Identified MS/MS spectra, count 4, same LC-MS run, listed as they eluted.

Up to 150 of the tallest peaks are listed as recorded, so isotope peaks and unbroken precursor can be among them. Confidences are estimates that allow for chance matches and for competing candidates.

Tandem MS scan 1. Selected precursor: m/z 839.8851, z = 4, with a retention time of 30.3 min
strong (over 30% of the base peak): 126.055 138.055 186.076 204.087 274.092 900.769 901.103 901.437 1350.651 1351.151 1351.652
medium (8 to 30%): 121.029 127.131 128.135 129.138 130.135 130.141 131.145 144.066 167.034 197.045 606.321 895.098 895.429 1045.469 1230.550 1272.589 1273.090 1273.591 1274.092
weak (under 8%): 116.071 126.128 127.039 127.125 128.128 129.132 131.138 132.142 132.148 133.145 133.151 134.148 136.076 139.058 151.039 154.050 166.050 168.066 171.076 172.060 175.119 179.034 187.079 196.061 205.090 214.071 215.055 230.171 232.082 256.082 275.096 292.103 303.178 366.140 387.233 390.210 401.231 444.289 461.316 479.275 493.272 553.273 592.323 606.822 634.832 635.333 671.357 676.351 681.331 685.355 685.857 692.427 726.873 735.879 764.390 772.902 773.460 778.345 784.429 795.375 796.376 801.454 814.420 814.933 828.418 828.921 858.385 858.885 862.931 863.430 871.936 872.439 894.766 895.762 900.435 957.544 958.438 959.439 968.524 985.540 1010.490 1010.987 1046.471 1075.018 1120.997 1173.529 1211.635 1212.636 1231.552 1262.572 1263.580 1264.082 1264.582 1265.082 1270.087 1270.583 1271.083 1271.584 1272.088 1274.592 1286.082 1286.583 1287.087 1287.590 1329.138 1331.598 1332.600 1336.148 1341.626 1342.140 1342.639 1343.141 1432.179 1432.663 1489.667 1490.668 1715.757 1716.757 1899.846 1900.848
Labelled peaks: 175.119 is y1 +R, 303.178 is y2 +Q, 390.210 is y3 +S, 553.273 is y4 +Y, 681.331 is y5 +Q, 795.375 is y6 +N, 958.438 is y7 +Y, 1045.469 is y8 +S, 1173.529 is y9 +Q, 1230.550 is y10 +G, 1331.598 is y11 +T, 1489.667 is y13 +GT, 1715.757 is y15 +PE, 858.385 is y15^2+, 1899.846 is y17 +PS, 461.316 is b1 +[TMTpro]-R, 801.454 is b5, 401.231 is b5^2+, 985.540 is b7 +PS, 493.272 is b7^2+, 1211.635 is b9 +PE, 606.321 is b9^2+, 634.832 is b10^2+ +G, 685.355 is b11^2+ +T, 735.879 is b12^2+ +T, 764.390 is b13^2+ +G, 828.418 is b14^2+ +Q, 871.936 is b15^2+ +S, 1010.490 is b17^2+ +YN, 778.345 is y6-NH3, 784.429 is b5-NH3, 676.351 is b11-H2O^2+, 726.873 is b12-H2O^2+, 862.931 is b15-H2O^2+, 773.460 is a5, 957.544 is a7, 138.055 is ox HexNAc fragment, 144.066 is ox HexNAc fragment, 168.066 is ox HexNAc-2H2O, 186.076 is ox HexNAc-H2O, 204.087 is ox HexNAc, 274.092 is ox NeuAc-H2O, 292.103 is ox NeuAc, 366.140 is ox HexHexNAc, 900.769 is Y0^3+, 1350.651 is Y0^2+, 136.076 is imm Y, 126.128 is tag reporter, 127.125 is tag reporter, 127.131 is tag reporter, 128.128 is tag reporter, 128.135 is tag reporter, 129.132 is tag reporter, 129.138 is tag reporter, 130.135 is tag reporter, 130.141 is tag reporter, 131.138 is tag reporter, 131.145 is tag reporter, 132.142 is tag reporter, 132.148 is tag reporter, 133.145 is tag reporter, 133.151 is tag reporter, 134.148 is tag reporter, 139.058 is ox HexNAc fragment M+1, 187.079 is ox HexNAc-H2O M+1, 205.090 is ox HexNAc M+1, 275.096 is ox NeuAc-H2O M+1, 606.822 is b9^2+ M+1, 635.333 is b10^2+ M+1, 685.857 is b11^2+ M+1, 796.376 is y6 M+1, 828.921 is b14^2+ M+1, 858.885 is y15^2+ M+1, 863.430 is b15-H2O^2+ M+1, 872.439 is b15^2+ M+1, 901.103 is Y0^3+ M+1, 901.437 is Y0^3+ M+2, 959.439 is y7 M+1, 1010.987 is b17^2+ M+1, 1046.471 is y8 M+1, 1212.636 is b9 M+1, 1231.552 is y10 M+1, 1332.600 is y11 M+1, 1351.151 is Y0^2+ M+1, 1351.652 is Y0^2+ M+2, 1490.668 is y13 M+1, 1716.757 is y15 M+1, 1900.848 is y17 M+1
Candidates:
1. [TMTpro]-RPGGEPSPEGTTGQSYNQYSQR with O-linked sugar of composition HexNAc1Hex1NeuAc1 (+656.228 Da); the site is not settled	strong, 90%

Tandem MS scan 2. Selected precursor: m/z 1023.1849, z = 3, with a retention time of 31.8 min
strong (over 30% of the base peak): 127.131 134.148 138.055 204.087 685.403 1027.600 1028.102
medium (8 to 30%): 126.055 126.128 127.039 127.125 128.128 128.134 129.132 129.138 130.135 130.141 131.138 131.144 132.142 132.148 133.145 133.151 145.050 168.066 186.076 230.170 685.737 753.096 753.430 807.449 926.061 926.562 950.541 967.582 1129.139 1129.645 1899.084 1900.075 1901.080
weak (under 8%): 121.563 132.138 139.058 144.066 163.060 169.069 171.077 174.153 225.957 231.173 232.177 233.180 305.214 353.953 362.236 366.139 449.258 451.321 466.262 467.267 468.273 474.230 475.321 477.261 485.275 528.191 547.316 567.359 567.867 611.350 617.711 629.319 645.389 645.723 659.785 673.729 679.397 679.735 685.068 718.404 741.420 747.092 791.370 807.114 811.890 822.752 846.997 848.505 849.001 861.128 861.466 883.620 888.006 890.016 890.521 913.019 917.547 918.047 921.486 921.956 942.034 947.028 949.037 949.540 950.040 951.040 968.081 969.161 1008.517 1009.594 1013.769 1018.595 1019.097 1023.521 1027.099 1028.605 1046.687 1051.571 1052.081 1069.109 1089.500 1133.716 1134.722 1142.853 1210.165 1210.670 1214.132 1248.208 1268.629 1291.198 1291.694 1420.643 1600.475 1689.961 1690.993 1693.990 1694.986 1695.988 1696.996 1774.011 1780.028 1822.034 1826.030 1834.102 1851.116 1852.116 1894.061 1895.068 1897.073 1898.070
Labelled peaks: 451.321 is y1 +K[TMTpro], 883.620 is y2 +K[TMTpro], 1046.687 is y3 +Y, 1133.716 is y4 +S, 567.359 is y4^2+, 362.236 is b1 +[TMTpro]-G, 475.321 is b2 +I, 718.404 is b4 +NE, 138.055 is ox HexNAc fragment, 144.066 is ox HexNAc fragment, 168.066 is ox HexNAc-2H2O, 186.076 is ox HexNAc-H2O, 204.087 is ox HexNAc, 366.139 is ox HexHexNAc, 528.191 is ox Hex2HexNAc, 617.711 is Y0^3+, 685.403 is Y1^3+, 753.096 is Y2^3+, 807.114 is Y3^3+, 861.128 is Y4^3+, 926.061 is Y0^2+, 1027.600 is Y1^2+, 1129.139 is Y2^2+, 1210.165 is Y3^2+, 1291.198 is Y4^2+, 1851.116 is Y0, 305.214 is intact tag, 126.128 is tag reporter, 127.125 is tag reporter, 127.131 is tag reporter, 128.128 is tag reporter, 128.134 is tag reporter, 129.132 is tag reporter, 129.138 is tag reporter, 130.135 is tag reporter, 130.141 is tag reporter, 131.138 is tag reporter, 131.144 is tag reporter, 132.138 is tag reporter, 132.142 is tag reporter, 132.148 is tag reporter, 133.145 is tag reporter, 133.151 is tag reporter, 134.148 is tag reporter, 139.058 is ox HexNAc fragment M+1, 169.069 is ox HexNAc-2H2O M+1, 685.737 is Y1^3+ M+1, 753.430 is Y2^3+ M+1, 807.449 is Y3^3+ M+1, 861.466 is Y4^3+ M+1, 926.562 is Y0^2+ M+1, 1028.102 is Y1^2+ M+1, 1028.605 is Y1^2+ M+2, 1129.645 is Y2^2+ M+1, 1134.722 is y4 M+1, 1210.670 is Y3^2+ M+1, 1291.694 is Y4^2+ M+1, 1852.116 is Y0 M+1
Candidates:
1. [TMTpro]-GIN[Glycan:HexNAc2Hex5]ESYK[TMTpro]K[TMTpro]	strong, 90%
PTMs: a TMTpro tag on the N-terminus, an N-glycan of composition HexNAc2Hex5 on N3, a TMTpro tag on K7 and a TMTpro tag on K8
Elemental formula: C111[13C]21H218N16[15N]6O58
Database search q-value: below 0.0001

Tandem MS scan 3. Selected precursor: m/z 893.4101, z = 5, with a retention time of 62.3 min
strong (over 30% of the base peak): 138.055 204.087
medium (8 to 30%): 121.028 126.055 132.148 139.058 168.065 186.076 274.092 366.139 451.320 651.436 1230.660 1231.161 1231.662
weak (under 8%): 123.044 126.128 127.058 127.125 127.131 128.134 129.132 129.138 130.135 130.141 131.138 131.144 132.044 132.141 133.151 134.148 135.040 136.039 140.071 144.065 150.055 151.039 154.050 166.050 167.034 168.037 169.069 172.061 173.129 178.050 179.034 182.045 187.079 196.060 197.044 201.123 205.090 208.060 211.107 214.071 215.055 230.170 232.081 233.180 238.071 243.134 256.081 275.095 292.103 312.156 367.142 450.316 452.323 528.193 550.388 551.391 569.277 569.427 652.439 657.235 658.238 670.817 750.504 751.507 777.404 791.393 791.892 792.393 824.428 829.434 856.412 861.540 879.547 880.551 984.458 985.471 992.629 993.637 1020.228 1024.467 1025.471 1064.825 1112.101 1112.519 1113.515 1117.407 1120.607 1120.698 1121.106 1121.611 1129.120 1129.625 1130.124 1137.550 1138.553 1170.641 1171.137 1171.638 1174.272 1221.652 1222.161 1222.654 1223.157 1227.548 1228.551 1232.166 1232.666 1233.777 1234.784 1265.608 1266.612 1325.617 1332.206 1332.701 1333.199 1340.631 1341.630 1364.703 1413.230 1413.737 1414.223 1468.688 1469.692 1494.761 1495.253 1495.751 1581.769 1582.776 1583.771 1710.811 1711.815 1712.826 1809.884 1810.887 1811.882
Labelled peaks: 451.320 is y1 +K[TMTpro], 550.388 is y2 +V, 651.436 is y3 +T, 750.504 is y4 +V, 879.547 is y5 +E, 992.629 is y6 +I, 1024.467 is b6, 1265.608 is b8 +LQ, 138.055 is ox HexNAc fragment, 144.065 is ox HexNAc fragment, 168.065 is ox HexNAc-2H2O, 186.076 is ox HexNAc-H2O, 204.087 is ox HexNAc, 274.092 is ox NeuAc-H2O, 292.103 is ox NeuAc, 366.139 is ox HexHexNAc, 657.235 is ox HexHexNAcNeuAc, 1129.120 is Y0^2+, 1230.660 is Y1^2+, 173.129 is VT-CO internal, 201.123 is VT internal, 243.134 is IE internal, 126.128 is tag reporter, 127.125 is tag reporter, 127.131 is tag reporter, 128.134 is tag reporter, 129.132 is tag reporter, 129.138 is tag reporter, 130.135 is tag reporter, 130.141 is tag reporter, 131.138 is tag reporter, 131.144 is tag reporter, 132.141 is tag reporter, 132.148 is tag reporter, 133.151 is tag reporter, 134.148 is tag reporter, 139.058 is ox HexNAc fragment M+1, 169.069 is ox HexNAc-2H2O M+1, 187.079 is ox HexNAc-H2O M+1, 205.090 is ox HexNAc M+1, 275.095 is ox NeuAc-H2O M+1, 367.142 is ox HexHexNAc M+1, 452.323 is y1 M+1, 551.391 is y2 M+1, 652.439 is y3 M+1, 658.238 is ox HexHexNAcNeuAc M+1, 751.507 is y4 M+1, 880.551 is y5 M+1, 993.637 is y6 M+1, 1025.471 is b6 M+1, 1129.625 is Y0^2+ M+1, 1130.124 is Y0^2+ M+2, 1231.161 is Y1^2+ M+1, 1231.662 is Y1^2+ M+2, 1232.166 is Y1^2+ M+3, 1266.612 is b8 M+1
Candidates:
1. [TMTpro]-N[Glycan:HexNAc4Hex5NeuAc2]TTC[Carbamidomethyl]QDLQIEVTVK[TMTpro] selected as M+1	strong, 90%
PTMs: a TMTpro tag on the N-terminus, an N-glycan of composition HexNAc4Hex5NeuAc2 on N1, carbamidomethylation on C4 and a TMTpro tag on K14
Elemental formula: C168[13C]14H303N27[15N]4O93S
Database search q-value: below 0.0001

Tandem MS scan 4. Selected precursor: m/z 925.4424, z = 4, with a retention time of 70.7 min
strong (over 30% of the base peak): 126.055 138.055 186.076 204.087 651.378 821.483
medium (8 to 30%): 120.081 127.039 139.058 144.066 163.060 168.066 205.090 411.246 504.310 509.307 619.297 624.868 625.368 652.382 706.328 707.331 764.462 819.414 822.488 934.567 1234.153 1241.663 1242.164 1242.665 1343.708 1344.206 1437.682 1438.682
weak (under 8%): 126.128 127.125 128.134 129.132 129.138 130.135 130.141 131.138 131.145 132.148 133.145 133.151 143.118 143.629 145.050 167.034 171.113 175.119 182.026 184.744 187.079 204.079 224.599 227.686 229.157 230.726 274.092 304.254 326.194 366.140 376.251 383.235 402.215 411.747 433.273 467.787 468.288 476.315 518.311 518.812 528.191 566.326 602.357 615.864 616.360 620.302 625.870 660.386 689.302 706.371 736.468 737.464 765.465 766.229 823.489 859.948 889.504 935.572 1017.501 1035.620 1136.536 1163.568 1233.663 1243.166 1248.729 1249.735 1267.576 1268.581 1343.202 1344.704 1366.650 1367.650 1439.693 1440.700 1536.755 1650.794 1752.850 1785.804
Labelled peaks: 175.119 is y1 +R, 619.297 is y5, 706.328 is y6 +S, 819.414 is y7 +L, 1163.568 is y10 +VMN, 376.251 is b1 +[TMTpro]-A, 433.273 is b2 +G, 504.310 is b3 +A, 651.378 is b4 +F, 764.462 is b5 +L, 821.483 is b6 +G, 934.567 is b7 +L, 1035.620 is b8 +T, 1248.729 is b10 +NV, 689.302 is y6-NH3, 476.315 is a3, 736.468 is a5, 138.055 is ox HexNAc fragment, 144.066 is ox HexNAc fragment, 168.066 is ox HexNAc-2H2O, 186.076 is ox HexNAc-H2O, 204.087 is ox HexNAc, 366.140 is ox HexHexNAc, 528.191 is ox Hex2HexNAc, 1241.663 is Y0^2+, 1343.202 is Y1^2+, 143.118 is LG-CO internal, 171.113 is LG internal, 120.081 is imm F, 126.128 is tag reporter, 127.125 is tag reporter, 128.134 is tag reporter, 129.132 is tag reporter, 129.138 is tag reporter, 130.135 is tag reporter, 130.141 is tag reporter, 131.138 is tag reporter, 131.145 is tag reporter, 132.148 is tag reporter, 133.145 is tag reporter, 133.151 is tag reporter, 139.058 is ox HexNAc fragment M+1, 187.079 is ox HexNAc-H2O M+1, 205.090 is ox HexNAc M+1, 620.302 is y5 M+1, 652.382 is b4 M+1, 707.331 is y6 M+1, 765.465 is b5 M+1, 822.488 is b6 M+1, 823.489 is b6 M+2, 935.572 is b7 M+1, 1242.164 is Y0^2+ M+1, 1242.665 is Y0^2+ M+2, 1243.166 is Y0^2+ M+3, 1249.735 is b10 M+1, 1343.708 is Y1^2+ M+1, 1344.206 is Y1^2+ M+2, 1344.704 is Y1^2+ M+3
Candidates:
1. [TMTpro]-AGAFLGLTNVAVMN[Glycan:HexNAc2Hex5]LSGNC[Carbamidomethyl]LR	strong, 90%
PTMs: a TMTpro tag on the N-terminus, an N-glycan of composition HexNAc2Hex5 on N14 and carbamidomethylation on C19
Elemental formula: C147[13C]7H257N31[15N]2O66S2
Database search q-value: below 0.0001

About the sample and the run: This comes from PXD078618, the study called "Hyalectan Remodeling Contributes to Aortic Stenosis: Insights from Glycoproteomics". Source species: Homo sapiens. Guanidine HCl extracts of valve leaflets; reduction, alkylation, trypsin/LysC digestion, C18 cleanup, TMTpro 16plex labelling, HILIC-Z glycopeptide enrichment into 16 fractions; nanoLC C18 on Orbitrap Ascend with HCD-alt-EThcD. Sample details: material: aortic valve leaflet; extract: guanidine HCl extract, glycopeptide enriched (HILIC-Z); multiplexed groups: control valve, noncalcified and calcified regions of diseased valve, pooled reference. The protease here was trypsin. Mass spectrometer Orbitrap Ascend, fragmentation HCD.